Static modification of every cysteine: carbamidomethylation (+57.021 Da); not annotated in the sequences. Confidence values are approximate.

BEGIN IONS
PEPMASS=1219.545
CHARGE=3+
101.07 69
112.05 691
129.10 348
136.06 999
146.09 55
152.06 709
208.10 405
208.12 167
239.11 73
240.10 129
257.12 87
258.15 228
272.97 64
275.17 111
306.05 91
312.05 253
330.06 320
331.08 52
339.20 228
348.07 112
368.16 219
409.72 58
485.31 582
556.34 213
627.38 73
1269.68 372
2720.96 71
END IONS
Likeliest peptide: unknown

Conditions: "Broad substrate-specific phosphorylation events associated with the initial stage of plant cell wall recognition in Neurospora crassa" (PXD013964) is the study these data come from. Sample source (organism): Neurospora crassa. Peptides were produced with trypsin as the protease. What were the spectra measured on? Q Exactive.